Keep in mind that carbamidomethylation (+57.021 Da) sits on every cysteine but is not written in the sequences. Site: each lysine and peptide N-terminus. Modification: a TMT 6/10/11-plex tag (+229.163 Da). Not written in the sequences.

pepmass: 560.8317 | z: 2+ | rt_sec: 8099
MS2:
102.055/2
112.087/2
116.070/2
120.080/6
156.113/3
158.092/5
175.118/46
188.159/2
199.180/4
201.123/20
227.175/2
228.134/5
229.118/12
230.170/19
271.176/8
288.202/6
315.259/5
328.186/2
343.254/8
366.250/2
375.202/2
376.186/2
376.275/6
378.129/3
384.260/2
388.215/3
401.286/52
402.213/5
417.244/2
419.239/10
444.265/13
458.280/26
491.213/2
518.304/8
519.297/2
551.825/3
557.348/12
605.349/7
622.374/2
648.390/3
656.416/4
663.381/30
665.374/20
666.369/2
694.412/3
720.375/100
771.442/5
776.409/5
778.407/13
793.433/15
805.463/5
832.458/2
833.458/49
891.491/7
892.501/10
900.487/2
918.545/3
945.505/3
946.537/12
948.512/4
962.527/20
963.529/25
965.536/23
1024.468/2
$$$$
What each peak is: [(112.087, "imm R-17"), (120.080, "imm F"), (158.092, "y1-17"), (175.118, "y1"), (199.180, "internal-LI-28"), (201.123, "internal-DL-28"), (227.175, "internal-LI"), (229.118, "internal-DL"), (230.170, "whole tag"), (271.176, "y2-17"), (288.202, "y2"), (315.259, "a1"), (343.254, "b1"), (376.186, "internal-FDL"), (378.129, "internal-DFD"), (384.260, "y3-17"), (401.286, "y3"), (458.280, "b2"), (491.213, "internal-DFDL"), (551.825, "p-18^2"), (605.349, "b3"), (663.381, "y5"), (720.375, "b4"), (778.407, "y6"), (805.463, "a5"), (833.458, "b5"), (918.545, "a6"), (946.537, "b6")]
Assignment: LDFDLIR (0.50); IDFDIIR (0.50)
Mass alone cannot separate the I and L versions.

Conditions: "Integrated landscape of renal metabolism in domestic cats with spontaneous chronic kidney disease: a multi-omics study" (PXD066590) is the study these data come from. The sample originates from Felis catus. Conditions of this sample: material: kidney cortex. The proteins had been digested by trypsin. Data acquired on Orbitrap Fusion Lumos.